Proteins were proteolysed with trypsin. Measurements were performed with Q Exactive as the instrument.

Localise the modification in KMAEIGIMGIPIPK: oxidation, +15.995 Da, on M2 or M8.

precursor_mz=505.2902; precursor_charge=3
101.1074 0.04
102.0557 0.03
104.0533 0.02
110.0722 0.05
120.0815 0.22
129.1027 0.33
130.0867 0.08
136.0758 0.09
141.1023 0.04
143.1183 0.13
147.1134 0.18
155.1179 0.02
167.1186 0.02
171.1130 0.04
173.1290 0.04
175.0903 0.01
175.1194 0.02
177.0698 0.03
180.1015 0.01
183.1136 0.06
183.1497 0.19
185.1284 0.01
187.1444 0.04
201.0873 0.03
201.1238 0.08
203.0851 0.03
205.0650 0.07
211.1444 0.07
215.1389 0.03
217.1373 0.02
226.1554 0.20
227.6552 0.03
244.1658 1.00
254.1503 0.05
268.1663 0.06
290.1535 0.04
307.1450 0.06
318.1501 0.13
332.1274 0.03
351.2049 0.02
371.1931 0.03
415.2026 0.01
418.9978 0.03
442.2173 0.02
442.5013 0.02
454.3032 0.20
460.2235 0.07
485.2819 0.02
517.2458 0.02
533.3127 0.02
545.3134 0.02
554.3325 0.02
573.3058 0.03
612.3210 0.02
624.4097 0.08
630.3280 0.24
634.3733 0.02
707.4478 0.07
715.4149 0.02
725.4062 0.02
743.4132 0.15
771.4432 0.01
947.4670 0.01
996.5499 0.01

The site is M8: KMAEIGIM(+15.99)GIPIPK. There is a fit between b4 at 460.2235, b6 at 630.3280 and b7 at 743.4132 and M8, and none between b4 at 460.2235, b6 at 630.3280 and b7 at 743.4132 and M2.

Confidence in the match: confident, 99%
Identified fragments:
y1	147.1134
y2	244.1658
y4	454.3032
y4^2+	227.6552
y6	624.4097
y7	771.4432
b4	460.2235
b5	573.3058
b6	630.3280
b7	743.4132
b9	947.4670
y1-H2O	129.1027
y1-NH3	130.0867
y2-H2O	226.1554
y7-CH4SO	707.4478
b4-H2O	442.2173
b6-H2O	612.3210
b7-H2O	725.4062
b10-CH4SO	996.5499
a1	101.1074
a5	545.3134
a7	715.4149
int(IG-CO)	143.1183
int(IG)	171.1130
int(MA-CO)	175.0903
int(M(+15.99)G-CO)	177.0698
int(IP-CO)	183.1497
int(AE)	201.0873
int(MA)	203.0851
int(M(+15.99)G)	205.0650
int(IP)	211.1444
int(GIP)	268.1663
int(GIM(+15.99))	318.1501
int(MAE)	332.1274
int(AEIG)	371.1931
int(M(+15.99)GIP)	415.2026
imm E	102.0557
imm M	104.0533